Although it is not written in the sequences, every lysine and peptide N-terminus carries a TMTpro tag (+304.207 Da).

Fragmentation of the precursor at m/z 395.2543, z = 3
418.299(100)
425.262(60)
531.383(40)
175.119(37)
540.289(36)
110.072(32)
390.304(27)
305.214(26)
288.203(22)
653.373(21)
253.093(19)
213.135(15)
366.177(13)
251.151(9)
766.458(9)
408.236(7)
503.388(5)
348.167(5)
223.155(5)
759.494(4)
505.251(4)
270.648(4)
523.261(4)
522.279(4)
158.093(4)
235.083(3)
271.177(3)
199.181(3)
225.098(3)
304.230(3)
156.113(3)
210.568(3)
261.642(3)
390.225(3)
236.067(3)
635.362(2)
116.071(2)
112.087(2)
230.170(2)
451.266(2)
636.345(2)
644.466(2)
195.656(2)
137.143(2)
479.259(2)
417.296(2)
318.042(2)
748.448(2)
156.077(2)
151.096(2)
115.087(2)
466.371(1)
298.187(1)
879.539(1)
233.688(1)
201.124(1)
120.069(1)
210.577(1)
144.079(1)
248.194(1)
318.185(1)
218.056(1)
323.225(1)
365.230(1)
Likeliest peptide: ILIDHLR, probability 35% or LLLDHLR, probability 30% or LILDHIR, probability 30%
What each peak is for the leading candidate: 418.299 [b1], 425.262 [y3], 531.383 [b2], 175.119 [y1], 540.289 [y4], 110.072 [imm. H], 390.304 [a1], 305.214 [intact tag], 288.203 [y2], 653.373 [y5], 253.093 [internal-DH], 213.135 [y3++], 366.177 [internal-IDH], 251.151 [internal-HL], 766.458 [y6], 408.236 [y3-NH3], 503.388 [a2], 223.155 [internal-HL-CO], 759.494 [b4], 270.648 [y4++], 523.261 [y4-NH3], 522.279 [y4-H2O], 158.093 [y1-NH3], 271.177 [y2-NH3], 225.098 [internal-DH-CO], 261.642 [y4-H2O++], 635.362 [y5-H2O], 112.087 [imm. R-NH3], 636.345 [y5-NH3], 644.466 [b3], 479.259 [internal-LIDH], 748.448 [y6-H2O], 318.185 [y5-H2O++]

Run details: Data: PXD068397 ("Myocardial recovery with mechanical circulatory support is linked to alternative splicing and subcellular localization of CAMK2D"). Organism of origin: Homo sapiens. Proteins were cut into peptides with trypsin. Instrument for these spectra: Q Exactive HF-X. Multiply charged fragments may be listed at their singly charged m/z, since the data were charge-deconvoluted.